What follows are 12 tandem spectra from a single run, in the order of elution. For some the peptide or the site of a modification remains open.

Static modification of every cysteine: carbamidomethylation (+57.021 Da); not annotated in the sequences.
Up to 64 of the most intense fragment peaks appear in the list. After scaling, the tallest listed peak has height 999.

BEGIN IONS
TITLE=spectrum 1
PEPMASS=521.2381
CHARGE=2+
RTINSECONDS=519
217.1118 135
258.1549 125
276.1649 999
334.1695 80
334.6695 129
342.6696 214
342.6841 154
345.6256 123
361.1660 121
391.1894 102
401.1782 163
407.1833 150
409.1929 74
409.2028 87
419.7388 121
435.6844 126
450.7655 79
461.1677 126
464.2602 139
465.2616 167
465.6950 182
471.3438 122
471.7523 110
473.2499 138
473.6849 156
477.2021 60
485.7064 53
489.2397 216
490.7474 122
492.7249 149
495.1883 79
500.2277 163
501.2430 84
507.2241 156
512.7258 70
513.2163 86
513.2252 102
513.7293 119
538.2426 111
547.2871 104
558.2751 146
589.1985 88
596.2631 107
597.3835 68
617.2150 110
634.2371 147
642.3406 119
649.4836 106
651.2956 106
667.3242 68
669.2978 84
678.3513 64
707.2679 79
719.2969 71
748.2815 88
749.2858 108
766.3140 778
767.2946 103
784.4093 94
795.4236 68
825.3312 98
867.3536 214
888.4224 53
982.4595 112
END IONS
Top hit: (ac)-GEEHRDTR
Reliability: moderate
Peak identities:
276.1649 → y2
391.1894 → y3
547.2871 → y4
342.6841 → y5²⁺
495.1883 → b4
651.2956 → b5
766.3140 → b6
867.3536 → b7
258.1549 → y2-H2O
667.3242 → y5-NH3
334.1695 → y5-NH3²⁺
749.2858 → b6-NH3
512.7258 → precursor-NH3²⁺
409.1929 → int. HRD

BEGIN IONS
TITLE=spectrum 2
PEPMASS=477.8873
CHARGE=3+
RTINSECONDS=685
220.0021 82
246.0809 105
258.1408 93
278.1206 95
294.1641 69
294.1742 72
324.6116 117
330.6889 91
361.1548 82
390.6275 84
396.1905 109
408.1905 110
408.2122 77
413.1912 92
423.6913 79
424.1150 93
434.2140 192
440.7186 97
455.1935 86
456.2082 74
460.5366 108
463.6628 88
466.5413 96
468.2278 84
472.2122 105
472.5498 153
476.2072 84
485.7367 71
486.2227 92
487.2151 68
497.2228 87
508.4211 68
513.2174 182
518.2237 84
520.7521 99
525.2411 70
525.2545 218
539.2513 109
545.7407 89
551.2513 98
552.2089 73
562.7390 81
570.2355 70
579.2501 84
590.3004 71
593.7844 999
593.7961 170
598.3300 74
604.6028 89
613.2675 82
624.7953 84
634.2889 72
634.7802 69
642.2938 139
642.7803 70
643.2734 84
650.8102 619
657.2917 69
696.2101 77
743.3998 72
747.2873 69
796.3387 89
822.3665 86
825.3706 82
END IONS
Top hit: MNHRPSTMSGGEK
Reliability: high
Peak identities:
525.2545 → y10²⁺
593.7844 → y11²⁺
396.1905 → y11³⁺
650.8102 → y12²⁺
539.2513 → b4
643.2734 → b12²⁺
258.1408 → y2-H2O
642.2938 → y12-NH3²⁺
513.2174 → b9-NH3²⁺
570.2355 → b11-NH3²⁺
472.2122 → precursor-NH3³⁺
408.2122 → int. NHR
472.5498 → precursor-NH3³⁺ iso1

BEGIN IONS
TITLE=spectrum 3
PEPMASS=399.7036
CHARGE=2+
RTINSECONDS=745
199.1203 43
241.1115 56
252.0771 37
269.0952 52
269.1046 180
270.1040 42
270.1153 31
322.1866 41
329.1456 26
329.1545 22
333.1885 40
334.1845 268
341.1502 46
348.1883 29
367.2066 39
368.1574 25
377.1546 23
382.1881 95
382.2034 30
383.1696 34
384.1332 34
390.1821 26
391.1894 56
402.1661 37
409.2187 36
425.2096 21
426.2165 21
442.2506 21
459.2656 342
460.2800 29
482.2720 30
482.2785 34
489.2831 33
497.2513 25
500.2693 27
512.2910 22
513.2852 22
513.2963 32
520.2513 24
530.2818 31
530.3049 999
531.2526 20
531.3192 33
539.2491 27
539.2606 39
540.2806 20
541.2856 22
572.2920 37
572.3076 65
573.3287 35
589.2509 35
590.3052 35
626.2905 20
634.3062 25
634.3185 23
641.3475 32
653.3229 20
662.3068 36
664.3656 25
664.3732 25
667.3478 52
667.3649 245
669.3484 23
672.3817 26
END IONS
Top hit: no reliable match

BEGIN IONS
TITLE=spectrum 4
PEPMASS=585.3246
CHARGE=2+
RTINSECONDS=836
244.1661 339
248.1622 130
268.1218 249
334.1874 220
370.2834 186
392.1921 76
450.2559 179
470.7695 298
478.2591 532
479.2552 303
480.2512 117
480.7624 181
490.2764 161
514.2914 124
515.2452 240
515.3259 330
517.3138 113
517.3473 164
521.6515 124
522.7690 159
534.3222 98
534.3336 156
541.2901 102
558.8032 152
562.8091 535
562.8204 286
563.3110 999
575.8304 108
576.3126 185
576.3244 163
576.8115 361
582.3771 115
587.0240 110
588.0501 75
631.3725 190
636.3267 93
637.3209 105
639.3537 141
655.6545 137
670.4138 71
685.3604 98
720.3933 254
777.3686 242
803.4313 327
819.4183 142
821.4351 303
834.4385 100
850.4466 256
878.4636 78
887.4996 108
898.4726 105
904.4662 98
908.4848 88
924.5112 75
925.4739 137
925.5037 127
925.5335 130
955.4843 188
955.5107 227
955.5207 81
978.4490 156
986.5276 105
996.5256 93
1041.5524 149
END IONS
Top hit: unknown

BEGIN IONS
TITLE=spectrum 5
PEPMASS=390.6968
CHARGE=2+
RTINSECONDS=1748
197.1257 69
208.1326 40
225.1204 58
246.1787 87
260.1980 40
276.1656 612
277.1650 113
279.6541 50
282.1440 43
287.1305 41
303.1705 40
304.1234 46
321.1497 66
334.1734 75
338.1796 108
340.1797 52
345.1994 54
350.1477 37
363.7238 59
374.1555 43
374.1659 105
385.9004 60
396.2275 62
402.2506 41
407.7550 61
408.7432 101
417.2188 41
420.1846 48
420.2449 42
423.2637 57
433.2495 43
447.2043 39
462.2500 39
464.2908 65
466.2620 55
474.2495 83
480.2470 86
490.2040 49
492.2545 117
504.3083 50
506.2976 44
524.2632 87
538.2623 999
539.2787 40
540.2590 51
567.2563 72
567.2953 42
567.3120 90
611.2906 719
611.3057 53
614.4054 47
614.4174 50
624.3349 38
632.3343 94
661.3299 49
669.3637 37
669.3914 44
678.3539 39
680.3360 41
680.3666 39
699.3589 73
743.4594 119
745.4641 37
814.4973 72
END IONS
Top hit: unassigned

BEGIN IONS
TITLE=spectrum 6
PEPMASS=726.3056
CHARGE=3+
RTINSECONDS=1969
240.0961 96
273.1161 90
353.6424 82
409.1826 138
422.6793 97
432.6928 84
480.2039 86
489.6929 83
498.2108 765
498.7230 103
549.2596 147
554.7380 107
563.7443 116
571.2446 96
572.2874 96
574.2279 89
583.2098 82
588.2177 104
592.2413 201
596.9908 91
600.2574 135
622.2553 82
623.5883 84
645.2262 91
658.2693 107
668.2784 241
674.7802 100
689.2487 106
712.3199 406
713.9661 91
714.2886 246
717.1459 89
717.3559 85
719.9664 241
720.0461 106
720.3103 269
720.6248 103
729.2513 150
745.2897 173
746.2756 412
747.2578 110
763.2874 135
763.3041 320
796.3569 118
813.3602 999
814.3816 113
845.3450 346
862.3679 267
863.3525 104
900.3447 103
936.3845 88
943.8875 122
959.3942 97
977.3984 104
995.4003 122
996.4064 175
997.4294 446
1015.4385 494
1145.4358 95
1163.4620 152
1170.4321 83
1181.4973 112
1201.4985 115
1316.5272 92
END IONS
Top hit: unknown

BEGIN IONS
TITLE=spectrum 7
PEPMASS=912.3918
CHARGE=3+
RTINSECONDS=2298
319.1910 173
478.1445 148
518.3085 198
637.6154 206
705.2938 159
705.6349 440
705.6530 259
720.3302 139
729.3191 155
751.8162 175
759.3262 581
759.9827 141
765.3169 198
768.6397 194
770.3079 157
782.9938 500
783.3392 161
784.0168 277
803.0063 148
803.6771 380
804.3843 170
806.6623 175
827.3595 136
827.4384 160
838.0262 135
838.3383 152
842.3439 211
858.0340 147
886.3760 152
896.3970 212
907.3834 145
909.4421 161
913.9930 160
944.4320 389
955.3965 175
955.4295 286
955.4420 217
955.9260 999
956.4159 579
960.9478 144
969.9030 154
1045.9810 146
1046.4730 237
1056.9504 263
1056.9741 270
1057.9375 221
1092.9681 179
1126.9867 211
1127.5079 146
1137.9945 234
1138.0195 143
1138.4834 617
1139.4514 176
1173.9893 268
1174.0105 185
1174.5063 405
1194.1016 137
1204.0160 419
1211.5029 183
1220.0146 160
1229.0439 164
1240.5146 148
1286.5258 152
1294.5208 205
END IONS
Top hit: not identified

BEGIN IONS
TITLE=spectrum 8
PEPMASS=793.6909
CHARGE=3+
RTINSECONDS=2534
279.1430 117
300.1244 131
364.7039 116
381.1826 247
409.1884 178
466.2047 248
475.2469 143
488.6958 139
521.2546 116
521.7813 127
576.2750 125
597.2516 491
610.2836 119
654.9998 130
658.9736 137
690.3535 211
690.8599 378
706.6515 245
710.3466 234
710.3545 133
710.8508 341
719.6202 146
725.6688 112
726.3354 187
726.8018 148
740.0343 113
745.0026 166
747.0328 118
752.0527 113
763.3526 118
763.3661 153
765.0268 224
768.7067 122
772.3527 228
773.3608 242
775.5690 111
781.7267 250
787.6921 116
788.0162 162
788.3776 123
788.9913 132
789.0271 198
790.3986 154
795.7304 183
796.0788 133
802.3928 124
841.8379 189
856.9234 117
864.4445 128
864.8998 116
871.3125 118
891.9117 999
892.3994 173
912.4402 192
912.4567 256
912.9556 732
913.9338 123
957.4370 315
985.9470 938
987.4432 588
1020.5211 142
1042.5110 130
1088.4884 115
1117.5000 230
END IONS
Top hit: FGGFGMGGCEPEHM(ox)GLSPVPATK
Reliability: low
Peak identities:
690.3535 → y13²⁺
891.9117 → y17²⁺
957.4370 → y18²⁺
985.9470 → y19²⁺
706.6515 → y20³⁺
409.1884 → b4
466.2047 → b5
597.2516 → b6
871.3125 → b9
787.6921 → precursor-H2O³⁺
788.0162 → precursor-NH3³⁺

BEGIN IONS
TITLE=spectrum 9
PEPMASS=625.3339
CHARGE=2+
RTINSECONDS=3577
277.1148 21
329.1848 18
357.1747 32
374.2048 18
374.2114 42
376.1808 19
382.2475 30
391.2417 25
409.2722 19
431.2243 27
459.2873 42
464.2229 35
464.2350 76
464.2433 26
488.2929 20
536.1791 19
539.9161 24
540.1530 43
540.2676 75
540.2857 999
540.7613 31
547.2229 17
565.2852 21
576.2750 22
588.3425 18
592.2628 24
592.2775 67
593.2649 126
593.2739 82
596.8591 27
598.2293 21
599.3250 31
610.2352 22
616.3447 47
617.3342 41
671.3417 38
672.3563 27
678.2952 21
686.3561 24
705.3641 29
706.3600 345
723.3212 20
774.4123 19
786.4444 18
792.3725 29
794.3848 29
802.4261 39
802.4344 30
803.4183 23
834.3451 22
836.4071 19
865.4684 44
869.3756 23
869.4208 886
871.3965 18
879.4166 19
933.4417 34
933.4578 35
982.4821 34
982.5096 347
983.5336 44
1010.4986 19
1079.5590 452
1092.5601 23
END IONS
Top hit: GIPLYIEWMK
Reliability: high
Peak identities:
464.2350 → y3
593.2739 → y4
706.3600 → y5
869.4208 → y6
982.5096 → y7
1079.5590 → y8
540.2857 → y8²⁺
786.4444 → b7
374.2114 → int. PLY
592.2775 → int. YIEW

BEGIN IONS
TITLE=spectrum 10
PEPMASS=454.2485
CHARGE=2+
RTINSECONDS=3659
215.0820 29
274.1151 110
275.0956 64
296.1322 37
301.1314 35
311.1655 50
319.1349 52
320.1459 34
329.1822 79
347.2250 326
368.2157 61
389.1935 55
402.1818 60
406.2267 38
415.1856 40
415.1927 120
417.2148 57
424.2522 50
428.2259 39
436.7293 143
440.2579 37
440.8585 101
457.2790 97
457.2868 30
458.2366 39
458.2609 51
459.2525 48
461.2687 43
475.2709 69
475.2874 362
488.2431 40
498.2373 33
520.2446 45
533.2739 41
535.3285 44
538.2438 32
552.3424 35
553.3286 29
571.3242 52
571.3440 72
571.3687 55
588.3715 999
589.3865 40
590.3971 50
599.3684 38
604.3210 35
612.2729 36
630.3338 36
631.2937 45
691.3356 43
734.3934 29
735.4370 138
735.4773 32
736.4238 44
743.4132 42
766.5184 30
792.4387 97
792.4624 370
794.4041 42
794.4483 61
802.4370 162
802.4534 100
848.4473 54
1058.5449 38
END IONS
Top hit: no reliable match

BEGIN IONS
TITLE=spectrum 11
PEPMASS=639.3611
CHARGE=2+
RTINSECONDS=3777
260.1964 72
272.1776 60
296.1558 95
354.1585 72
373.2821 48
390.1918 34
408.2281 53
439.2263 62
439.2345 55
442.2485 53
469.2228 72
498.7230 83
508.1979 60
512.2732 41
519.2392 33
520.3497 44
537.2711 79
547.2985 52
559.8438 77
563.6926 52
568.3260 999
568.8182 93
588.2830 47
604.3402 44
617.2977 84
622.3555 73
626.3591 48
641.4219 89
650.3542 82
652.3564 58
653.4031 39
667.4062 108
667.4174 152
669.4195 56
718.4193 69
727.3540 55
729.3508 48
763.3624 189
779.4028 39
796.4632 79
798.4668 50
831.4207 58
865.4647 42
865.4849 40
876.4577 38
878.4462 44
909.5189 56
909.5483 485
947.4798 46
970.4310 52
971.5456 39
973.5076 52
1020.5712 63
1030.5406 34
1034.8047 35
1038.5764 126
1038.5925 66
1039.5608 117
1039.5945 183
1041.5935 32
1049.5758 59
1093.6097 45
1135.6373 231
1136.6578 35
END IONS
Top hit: AAPELEFFLLK
Reliability: very high
Peak identities:
260.1964 → y2
373.2821 → y3
520.3497 → y4
667.4174 → y5
796.4632 → y6
909.5483 → y7
1038.5925 → y8
1135.6373 → y9
568.3260 → y9²⁺
1020.5712 → y8-H2O
408.2281 → int. FFL
537.2711 → int. LEFF

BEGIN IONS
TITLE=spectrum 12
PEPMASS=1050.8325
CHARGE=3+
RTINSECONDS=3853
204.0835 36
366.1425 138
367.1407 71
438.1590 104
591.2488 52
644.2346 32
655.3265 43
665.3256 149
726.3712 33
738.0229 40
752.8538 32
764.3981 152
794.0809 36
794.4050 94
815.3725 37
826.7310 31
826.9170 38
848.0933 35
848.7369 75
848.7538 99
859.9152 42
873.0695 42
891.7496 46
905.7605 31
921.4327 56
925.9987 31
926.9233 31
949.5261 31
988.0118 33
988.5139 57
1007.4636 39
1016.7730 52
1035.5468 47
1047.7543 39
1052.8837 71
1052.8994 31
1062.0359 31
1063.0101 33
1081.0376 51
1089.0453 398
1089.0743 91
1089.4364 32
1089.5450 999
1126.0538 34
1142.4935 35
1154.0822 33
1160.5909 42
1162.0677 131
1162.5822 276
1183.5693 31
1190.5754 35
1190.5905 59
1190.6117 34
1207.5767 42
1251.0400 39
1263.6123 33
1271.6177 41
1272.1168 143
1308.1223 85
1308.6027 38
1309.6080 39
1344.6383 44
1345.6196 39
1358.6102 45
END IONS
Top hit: not identified

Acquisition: Organism of origin: Candidatus Lokiarchaeum ossiferum. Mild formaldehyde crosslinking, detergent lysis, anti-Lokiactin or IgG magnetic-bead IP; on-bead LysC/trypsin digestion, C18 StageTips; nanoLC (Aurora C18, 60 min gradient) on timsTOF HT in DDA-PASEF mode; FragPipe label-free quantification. Sample conditions: material: formaldehyde-crosslinked cell lysate; treatment: IgG beads (control); extract: immunoprecipitation, on-bead digest. The protease here was trypsin. The spectra were recorded on timsTOF HT.